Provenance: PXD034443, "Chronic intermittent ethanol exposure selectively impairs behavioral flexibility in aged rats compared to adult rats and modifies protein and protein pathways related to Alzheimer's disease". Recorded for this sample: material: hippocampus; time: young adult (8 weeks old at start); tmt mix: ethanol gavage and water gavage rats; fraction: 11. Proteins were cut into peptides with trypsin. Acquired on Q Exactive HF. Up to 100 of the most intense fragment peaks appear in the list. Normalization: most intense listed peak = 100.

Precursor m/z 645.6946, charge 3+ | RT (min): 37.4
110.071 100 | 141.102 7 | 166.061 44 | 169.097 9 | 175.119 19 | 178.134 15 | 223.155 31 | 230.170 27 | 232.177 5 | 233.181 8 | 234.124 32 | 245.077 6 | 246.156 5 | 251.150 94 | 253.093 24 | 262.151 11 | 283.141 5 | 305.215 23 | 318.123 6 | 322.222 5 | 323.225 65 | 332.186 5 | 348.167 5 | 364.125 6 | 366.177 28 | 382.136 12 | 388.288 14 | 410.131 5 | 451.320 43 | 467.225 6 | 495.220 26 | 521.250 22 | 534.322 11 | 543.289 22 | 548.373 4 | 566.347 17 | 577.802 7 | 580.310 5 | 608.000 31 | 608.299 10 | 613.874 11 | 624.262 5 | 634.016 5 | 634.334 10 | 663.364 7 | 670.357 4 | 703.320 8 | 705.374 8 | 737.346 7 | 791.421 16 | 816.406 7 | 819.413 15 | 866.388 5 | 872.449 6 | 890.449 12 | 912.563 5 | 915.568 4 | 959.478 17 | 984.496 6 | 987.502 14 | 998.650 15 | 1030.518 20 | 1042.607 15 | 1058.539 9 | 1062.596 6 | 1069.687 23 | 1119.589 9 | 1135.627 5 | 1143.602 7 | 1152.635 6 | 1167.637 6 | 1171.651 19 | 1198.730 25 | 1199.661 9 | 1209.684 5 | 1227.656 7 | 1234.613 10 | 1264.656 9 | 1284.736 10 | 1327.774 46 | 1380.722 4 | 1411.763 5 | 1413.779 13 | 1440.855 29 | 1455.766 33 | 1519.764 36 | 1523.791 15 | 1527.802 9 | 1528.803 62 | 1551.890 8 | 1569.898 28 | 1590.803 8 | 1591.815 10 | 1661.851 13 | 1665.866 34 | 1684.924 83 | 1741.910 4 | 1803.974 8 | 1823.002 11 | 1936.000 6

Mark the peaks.
y1+ +K(+304.21)	451.320
y2+ +D	566.347
y3+ +K(+304.21)	998.650
y4+ +A	1069.687
y5+ +E	1198.730
y6+ +E	1327.774
y7+ +L	1440.855
y8+ +E	1569.898
y9+ +D	1684.924
y10+++ +H	608.000
b2+ +LH	251.150
b3+ +D	366.177
b4+ +E	495.220
b5+ +L	608.299
b6+ +E	737.346
b7+ +E	866.388
y8-H2O+	1551.890
y10-H2O+	1803.974
b3-H2O+	348.167
a2+	223.155
a4+	467.225
a5+	580.310
internal HDE-H2O	364.125
internal HDE	382.136
Imm-H	110.071
tag ion	305.215

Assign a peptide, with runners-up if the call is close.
{"LHDELEEAK(+304.21)DK(+304.21)": 0.99}